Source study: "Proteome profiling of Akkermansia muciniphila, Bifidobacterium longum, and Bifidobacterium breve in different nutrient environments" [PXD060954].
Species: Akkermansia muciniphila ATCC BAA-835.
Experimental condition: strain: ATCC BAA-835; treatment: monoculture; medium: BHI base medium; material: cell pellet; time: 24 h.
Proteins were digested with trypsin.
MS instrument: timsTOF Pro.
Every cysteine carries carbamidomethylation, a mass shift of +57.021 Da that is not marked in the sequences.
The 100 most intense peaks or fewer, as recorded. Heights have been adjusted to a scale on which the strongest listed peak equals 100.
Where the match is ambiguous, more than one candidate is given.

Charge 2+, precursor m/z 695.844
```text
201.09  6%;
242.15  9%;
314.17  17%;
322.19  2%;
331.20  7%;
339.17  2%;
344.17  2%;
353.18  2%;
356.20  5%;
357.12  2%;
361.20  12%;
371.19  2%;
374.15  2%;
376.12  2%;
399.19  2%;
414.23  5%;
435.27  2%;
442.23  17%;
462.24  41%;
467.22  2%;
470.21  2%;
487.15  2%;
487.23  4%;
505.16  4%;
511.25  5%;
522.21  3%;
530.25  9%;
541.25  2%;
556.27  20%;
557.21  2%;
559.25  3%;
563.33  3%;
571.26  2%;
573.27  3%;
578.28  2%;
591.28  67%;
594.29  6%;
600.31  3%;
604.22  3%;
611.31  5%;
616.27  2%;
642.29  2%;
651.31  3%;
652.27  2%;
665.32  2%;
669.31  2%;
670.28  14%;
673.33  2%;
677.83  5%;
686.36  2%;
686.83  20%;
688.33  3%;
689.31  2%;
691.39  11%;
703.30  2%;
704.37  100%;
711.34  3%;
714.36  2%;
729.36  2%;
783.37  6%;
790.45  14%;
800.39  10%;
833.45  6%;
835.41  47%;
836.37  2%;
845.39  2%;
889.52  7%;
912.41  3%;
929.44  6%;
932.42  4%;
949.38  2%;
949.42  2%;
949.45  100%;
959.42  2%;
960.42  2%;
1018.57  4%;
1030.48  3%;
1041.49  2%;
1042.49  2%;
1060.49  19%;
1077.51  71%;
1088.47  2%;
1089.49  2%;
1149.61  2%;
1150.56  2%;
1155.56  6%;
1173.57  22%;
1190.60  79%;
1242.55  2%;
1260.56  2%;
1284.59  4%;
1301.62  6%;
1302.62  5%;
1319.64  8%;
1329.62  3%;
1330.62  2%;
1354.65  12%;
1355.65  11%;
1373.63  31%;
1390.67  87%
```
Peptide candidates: {"AELQNMLETWR": 0.99}
Chemical formula: C60H95N17O19S
Monoisotopic mass: 1389.6711 Da
Protein match: ATPase AAA-2 domain protein (Amuc_0059, B2ULB6)
Protein's organism: Akkermansia muciniphila
Observed mass: 1389.673 Da
Residues the ladder does not order: W10-R11
What each peak is:
- b2, 201.09
- internal LQ, 242.15
- b3, 314.17
- y2-NH3, 344.17
- internal ELQ-H2O, 353.18
- y2, 361.20
- internal ELQ, 371.19
- internal QNM, 374.15
- a4, 414.23
- b4, 442.23
- y3, 462.24
- internal LQNM, 487.23
- y8-H2O++, 530.25
- b5, 556.27
- y4-H2O, 573.27
- y4, 591.28
- y10-H2O++, 651.31
- b6-NH3, 670.28
- y5-H2O, 686.36
- precursor-H2O++, 686.83
- y5, 704.37
- b7-NH3, 783.37
- b7, 800.39
- y6, 835.41
- b8-NH3, 912.41
- b8, 929.44
- y7-NH3, 932.42
- y7, 949.45
- b9, 1030.48
- y8-NH3, 1060.49
- y8, 1077.51
- y9-NH3, 1173.57
- y9, 1190.60
- y10-H2O, 1301.62
- y10-H2O M+1, 1302.62
- y10, 1319.64
- precursor, 1390.67